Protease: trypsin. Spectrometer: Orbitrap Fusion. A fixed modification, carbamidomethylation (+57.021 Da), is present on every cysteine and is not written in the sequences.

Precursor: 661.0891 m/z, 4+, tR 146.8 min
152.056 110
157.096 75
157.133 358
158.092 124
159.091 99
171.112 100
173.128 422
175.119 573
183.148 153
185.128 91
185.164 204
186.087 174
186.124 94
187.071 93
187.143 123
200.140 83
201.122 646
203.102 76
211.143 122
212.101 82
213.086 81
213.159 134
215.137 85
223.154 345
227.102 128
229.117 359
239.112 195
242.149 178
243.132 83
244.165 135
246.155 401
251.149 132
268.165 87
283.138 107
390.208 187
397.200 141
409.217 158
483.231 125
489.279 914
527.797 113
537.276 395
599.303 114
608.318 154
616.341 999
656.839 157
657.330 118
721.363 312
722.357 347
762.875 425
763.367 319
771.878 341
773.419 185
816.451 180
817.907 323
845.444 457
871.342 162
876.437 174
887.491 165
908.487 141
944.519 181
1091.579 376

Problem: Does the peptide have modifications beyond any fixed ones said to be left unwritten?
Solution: Nope.

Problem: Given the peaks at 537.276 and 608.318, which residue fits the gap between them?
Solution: A difference of 71.042 is observed; it matches alanine (A), residue mass 71.037.

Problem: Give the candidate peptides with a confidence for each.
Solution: HTVAQANATLDENGKFVNELVNTR
ID confidence: very strong, 99%

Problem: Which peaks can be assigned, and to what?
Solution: 158.092 = y1-17 | 175.119 = y1 | 239.112 = b2 | 390.208 = y3 | 397.200 = b8^2+ | 409.217 = b4 | 489.279 = y4 | 537.276 = b5 | 608.318 = b6 | 722.357 = b7 | 817.907 = y14^2+ | 845.444 = y7 | 944.519 = y8 | 1091.579 = y9

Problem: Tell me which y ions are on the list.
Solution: y1, y3, y4, y7, y8, y9 and y14.

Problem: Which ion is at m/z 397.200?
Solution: The peak at m/z 397.200 is the ion b8^2+, which here means the first 8 residues (HTVAQANA), charge 2+.

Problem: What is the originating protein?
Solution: DNA-directed RNA polymerase subunit beta (rpoB, Q5LMQ5, Ruegeria pomeroyi), residues 634 to 657.